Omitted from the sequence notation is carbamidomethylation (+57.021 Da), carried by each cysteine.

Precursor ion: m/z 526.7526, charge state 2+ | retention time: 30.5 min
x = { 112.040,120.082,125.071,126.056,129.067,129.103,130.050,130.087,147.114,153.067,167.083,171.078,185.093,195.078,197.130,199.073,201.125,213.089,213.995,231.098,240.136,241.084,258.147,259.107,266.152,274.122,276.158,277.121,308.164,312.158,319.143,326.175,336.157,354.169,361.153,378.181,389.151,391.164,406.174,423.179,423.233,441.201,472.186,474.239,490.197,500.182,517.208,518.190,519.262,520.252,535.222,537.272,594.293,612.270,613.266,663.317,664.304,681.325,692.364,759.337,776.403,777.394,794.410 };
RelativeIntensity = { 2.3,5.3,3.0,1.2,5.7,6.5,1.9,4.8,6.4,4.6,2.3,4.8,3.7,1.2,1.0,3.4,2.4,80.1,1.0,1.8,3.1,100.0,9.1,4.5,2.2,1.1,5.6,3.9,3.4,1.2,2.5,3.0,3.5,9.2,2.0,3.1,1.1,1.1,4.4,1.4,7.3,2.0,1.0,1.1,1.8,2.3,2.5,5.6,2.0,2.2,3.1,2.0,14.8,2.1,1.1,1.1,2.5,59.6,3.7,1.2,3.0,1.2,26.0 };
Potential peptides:
1. [+42.0106]-SELSGNFEK (prob. 99%)
Elemental formula: C45H69N11O18 | Calculated mass: 1051.4822 Da | Error: +8.0 ppm | Share of listed intensity explained: 62% | Backbone bonds with an ion: 7 of 8 | Neutral mass: 1051.491 Da | Order not shown by the fragments: N6-F7
Ion assignments:
120.082: imm(F)
129.103: y1-H2O
130.050: b1
130.087: y1-NH3
147.114: y1
201.125: int. LS
231.098: a2
241.084: b2-H2O
258.147: y2-H2O
259.107: int. SGN
276.158: y2
277.121: int. FE
319.143: int. GNF
354.169: b3-H2O
391.164: int. NFE
406.174: int. SGNF
441.201: b4-H2O
519.262: y4-H2O
537.272: y4
594.293: y5
612.270: b6-H2O
663.317: y6-H2O
664.304: y6-NH3
681.325: y6
759.337: b7-H2O
776.403: y7-H2O
794.410: y7

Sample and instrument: The sample comes from Homo sapiens. Protease used: trypsin. Spectra were acquired by HCD fragmentation.